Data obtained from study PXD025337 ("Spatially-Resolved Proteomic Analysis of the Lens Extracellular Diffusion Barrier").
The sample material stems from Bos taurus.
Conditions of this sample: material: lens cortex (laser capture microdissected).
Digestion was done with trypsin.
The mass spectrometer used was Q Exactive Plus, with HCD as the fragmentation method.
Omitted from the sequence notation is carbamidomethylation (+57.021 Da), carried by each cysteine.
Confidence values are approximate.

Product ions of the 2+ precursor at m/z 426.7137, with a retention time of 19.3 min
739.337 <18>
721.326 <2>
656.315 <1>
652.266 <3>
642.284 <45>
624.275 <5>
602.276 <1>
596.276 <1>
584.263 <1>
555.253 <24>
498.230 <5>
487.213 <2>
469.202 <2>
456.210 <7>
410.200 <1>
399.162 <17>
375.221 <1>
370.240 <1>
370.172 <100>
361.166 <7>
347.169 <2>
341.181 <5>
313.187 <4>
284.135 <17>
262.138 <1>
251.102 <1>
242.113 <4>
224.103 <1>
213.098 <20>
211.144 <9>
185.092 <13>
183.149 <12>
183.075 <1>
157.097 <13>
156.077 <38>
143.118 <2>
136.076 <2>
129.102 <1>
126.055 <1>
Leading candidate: IPSGVDAGH
How sure: very strong
Formula: C36H57N11O13 | Calculated monoisotopic mass: 851.4137 Da | Precursor error: -1.0 ppm | Backbone bonds with an ion: 8 of 8 | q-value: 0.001 | From protein: Alpha-crystallin A chain (CRYAA, P02470) | Residues: 146-154 | Species: Bos taurus | Peptide ends: one end was not made by the enzyme
Marked peaks:
* 156.08 = y1+
* 213.10 = y2+
* 284.14 = y3+
* 399.16 = y4+
* 498.23 = y5+
* 555.25 = y6+
* 642.28 = y7+
* 739.34 = y8+
* 370.17 = y8++
* 211.14 = b2+
* 624.28 = y7-H2O+
* 721.33 = y8-H2O+
* 361.17 = y8-H2O++
* 183.15 = a2+
* 129.10 = GV-CO internal
* 157.10 = GV internal
* 185.09 = PS internal
* 224.10 = PSG-H2O internal
* 242.11 = PSG internal
* 341.18 = PSGV internal
* 456.21 = PSGVD internal